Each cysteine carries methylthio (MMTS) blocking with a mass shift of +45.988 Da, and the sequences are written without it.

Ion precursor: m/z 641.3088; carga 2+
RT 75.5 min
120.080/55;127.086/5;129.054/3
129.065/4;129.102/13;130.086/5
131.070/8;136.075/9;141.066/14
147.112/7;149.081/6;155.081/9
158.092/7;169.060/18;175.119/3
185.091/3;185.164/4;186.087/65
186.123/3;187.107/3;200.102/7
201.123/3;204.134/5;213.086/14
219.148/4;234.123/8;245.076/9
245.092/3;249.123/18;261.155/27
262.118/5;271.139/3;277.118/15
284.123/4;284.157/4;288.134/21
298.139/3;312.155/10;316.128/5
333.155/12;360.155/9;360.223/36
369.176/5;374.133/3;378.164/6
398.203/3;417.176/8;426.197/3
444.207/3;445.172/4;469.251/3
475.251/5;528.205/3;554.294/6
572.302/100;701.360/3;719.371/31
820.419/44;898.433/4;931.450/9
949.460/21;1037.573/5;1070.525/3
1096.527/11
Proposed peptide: ANFETFPDVGGK
Match confidence: 99%
Modifications: none
Theoretical neutral mass: 1280.6037 Da
Mass error: -0.5 ppm
Intensity explained: 79%
Bonds covered: 10 of 11
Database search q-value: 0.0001
From protein: Phospholipase D (AXG93_492s1150, A0A176W3I9)
Protein's organism: Marchantia polymorpha
Measured neutral mass: 1280.603 Da
Order not shown by the fragments: A1-N2
Assigned peaks: immonium F 120.08, y1-H2O 129.10, y1-NH3 130.09, y1 147.11, a2 158.09, b2-NH3 169.06, PD-CO internal 185.09, b2 186.09, y2-H2O 186.12, y2-NH3 187.11, y2 204.13, PD internal 213.09, NF-CO internal 234.12, TF internal 249.12, y3 261.16, NF internal 262.12, FE internal 277.12, PDV internal 312.16, b3-NH3 316.13, b3 333.16, FPD internal 360.16, y4 360.22, PDVG internal 369.18, FET internal 378.16, PDVGG internal 426.20, b4-NH3 445.17, y5 475.25, y6-H2O 554.29, y6 572.30, y7-H2O 701.36, y7 719.37, y8 820.42, y9-H2O 931.45, y9 949.46, y10 1096.53

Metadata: Source organism: Marchantia polymorpha. Digestion was done with trypsin. Acquisition details: instrument Orbitrap Exploris 480, fragmentation HCD.